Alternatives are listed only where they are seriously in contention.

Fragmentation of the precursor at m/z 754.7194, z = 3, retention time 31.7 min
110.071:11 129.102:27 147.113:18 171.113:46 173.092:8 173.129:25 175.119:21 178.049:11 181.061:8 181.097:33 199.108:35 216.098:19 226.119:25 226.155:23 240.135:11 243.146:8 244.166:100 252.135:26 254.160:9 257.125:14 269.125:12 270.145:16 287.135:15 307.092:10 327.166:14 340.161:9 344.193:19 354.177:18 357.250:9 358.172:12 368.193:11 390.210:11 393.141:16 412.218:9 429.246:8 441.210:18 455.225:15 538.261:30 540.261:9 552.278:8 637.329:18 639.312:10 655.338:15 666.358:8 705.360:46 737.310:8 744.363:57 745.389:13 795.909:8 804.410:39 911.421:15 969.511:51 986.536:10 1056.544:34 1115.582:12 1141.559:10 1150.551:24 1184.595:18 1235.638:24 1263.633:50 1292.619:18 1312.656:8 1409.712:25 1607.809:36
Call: PTAGQTVPTPQQSPKPQEQSR 99%
Formula: C95H156N30O34
Precursor error: -1.6 ppm
Bond coverage: 13 of 20
Order not fixed by the main ion series: P1-T2, T6-V7, P8-T9, P14-K15, P16-E18, Q19-S20
Peaks accounted for:
110.071 11 unknown
129.102 27 unknown
147.113 18 unknown
171.113 46 a2
173.092 8 internal-TA
173.129 25 unknown
175.119 21 y1
178.049 11 unknown
181.061 8 unknown
181.097 33 b2-18
199.108 35 b2
216.098 19 internal-QS
226.119 25 internal-PQ
226.155 23 internal-PK
240.135 11 unknown
243.146 8 unknown
244.166 100 unknown
252.135 26 b3-18
254.160 9 unknown
257.125 14 internal-QQ
269.125 12 internal-GQT-18
270.145 16 b3
287.135 15 internal-GQT
307.092 10 unknown
327.166 14 b4
340.161 9 unknown
344.193 19 unknown
354.177 18 internal-PQQ
357.250 9 unknown
358.172 12 internal-TAGQ
368.193 11 unknown
390.210 11 y3
393.141 16 unknown
412.218 9 unknown
429.246 8 unknown
441.210 18 internal-PQQS
455.225 15 b5
538.261 30 b6-18
540.261 9 unknown
552.278 8 internal-PTPQQ
637.329 18 b7-18
639.312 10 internal-PTPQQS
655.338 15 b7
666.358 8 internal-PQQSPK
705.360 46 y12^2
737.310 8 unknown
744.363 57 y6
745.389 13 unknown
795.909 8 unknown
804.410 39 y14^2
911.421 15 unknown
969.511 51 y8
986.536 10 unknown
1056.544 34 y9
1115.582 12 unknown
1141.559 10 unknown
1150.551 24 unknown
1184.595 18 y10
1235.638 24 unknown
1263.633 50 unknown
1292.619 18 unknown
1312.656 8 y11
1409.712 25 y12
1607.809 36 y14

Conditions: The origin of the sample is Homo sapiens. Sample conditions: clinical group: histologically normal; time: adult; material: frontal cortex; extract: SDS-PAGE gel protein fractionation; method: gel fractionation, LTQ Orbitrap Elite; fraction: 02. Proteins were cut into peptides with trypsin. MS/MS fragmentation: HCD.